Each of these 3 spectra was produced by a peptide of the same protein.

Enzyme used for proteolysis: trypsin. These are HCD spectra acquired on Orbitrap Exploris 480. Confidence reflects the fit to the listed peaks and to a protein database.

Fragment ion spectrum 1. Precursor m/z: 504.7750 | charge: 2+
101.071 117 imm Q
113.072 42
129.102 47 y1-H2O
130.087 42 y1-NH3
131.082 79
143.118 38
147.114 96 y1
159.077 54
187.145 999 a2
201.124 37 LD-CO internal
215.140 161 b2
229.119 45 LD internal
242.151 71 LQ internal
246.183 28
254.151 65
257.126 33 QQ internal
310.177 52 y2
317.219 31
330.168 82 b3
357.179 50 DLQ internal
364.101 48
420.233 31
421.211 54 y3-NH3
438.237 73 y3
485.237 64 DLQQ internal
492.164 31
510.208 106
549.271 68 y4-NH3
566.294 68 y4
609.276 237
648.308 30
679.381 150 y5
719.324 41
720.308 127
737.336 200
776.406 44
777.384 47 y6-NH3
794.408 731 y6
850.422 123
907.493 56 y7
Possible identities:
1) TLDLQQYK 99%

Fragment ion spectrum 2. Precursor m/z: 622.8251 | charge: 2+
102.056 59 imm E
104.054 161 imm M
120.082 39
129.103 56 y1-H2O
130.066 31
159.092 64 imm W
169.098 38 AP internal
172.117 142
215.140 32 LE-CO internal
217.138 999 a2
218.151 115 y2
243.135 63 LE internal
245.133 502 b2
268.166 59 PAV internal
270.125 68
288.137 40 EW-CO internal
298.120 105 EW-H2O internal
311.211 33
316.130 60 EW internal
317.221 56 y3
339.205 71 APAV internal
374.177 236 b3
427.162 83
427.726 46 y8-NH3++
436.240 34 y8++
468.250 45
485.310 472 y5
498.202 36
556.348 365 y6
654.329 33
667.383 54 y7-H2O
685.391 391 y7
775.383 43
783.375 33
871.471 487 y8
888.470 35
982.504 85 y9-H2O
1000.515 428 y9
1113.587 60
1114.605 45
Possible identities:
1) MLEWEAPAVAK 99%

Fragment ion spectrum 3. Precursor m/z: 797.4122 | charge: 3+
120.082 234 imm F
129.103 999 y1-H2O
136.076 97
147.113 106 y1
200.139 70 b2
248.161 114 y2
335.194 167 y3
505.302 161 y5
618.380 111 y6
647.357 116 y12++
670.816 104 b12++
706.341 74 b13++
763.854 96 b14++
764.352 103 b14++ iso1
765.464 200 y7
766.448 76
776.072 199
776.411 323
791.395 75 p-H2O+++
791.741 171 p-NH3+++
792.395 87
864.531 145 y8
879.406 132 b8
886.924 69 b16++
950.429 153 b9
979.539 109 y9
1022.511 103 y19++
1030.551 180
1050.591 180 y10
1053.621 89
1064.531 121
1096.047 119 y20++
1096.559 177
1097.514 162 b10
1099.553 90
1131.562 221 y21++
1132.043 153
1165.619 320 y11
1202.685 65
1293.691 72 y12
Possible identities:
1) KAFANM[+15.9949]AEAFKDADVFLGLSTK 99%

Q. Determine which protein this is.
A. Malate dehydrogenase (C3Y92_04735, A0A4P6HIF0, Solidesulfovibrio carbinolicus).

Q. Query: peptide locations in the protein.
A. KAFANMAEAFKDADVFLGLSTK (243-264), MLEWEAPAVAK (386-396), TLDLQQYK (407-414).

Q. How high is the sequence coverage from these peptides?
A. The coverage comes to 41 of 439 residues, or 9%.